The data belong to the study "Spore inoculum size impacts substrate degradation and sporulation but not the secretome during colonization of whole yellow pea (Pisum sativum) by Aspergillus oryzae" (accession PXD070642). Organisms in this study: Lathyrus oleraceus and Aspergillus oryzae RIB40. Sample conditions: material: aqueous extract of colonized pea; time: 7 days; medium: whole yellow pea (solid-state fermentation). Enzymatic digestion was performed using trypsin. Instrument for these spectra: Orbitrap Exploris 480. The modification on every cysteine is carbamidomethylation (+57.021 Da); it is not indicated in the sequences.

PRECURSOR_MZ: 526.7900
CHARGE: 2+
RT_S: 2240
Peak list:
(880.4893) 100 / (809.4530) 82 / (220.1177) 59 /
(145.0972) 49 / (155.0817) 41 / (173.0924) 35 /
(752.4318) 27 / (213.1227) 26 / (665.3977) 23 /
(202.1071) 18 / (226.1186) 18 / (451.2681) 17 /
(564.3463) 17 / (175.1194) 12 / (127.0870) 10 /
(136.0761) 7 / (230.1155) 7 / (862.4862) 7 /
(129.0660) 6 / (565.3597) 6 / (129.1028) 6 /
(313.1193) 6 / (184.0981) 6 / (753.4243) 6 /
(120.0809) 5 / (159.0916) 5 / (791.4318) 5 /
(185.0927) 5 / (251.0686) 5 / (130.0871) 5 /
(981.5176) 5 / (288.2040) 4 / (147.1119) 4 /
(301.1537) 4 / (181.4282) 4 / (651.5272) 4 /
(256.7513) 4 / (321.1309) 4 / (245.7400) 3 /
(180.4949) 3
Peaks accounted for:
880.4893	y8
809.4530	y7
145.0972	a2
155.0817	b2-H2O
173.0924	b2
752.4318	y6
665.3977	y5
226.1186	b3-H2O
451.2681	y3
564.3463	y4
175.1194	y1
136.0761	imm(Y)
230.1155	int TAG
862.4862	y8-H2O
129.0660	int AG
288.2040	y2
301.1537	b4
Leading candidate: ATAGSTIYLR
Confidence in the match: confident
Next best: nothing close
Formula: C46H77N13O15
Monoisotopic mass: 1051.5662 Da
Error: -0.7 ppm
Matched intensity: 69%
Cleavages seen: 8 of 9
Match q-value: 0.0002
Source protein: DNA, SC038 (AO090038000131, Q2U395)
Position in protein: 76-85
Taxon: Aspergillus oryzae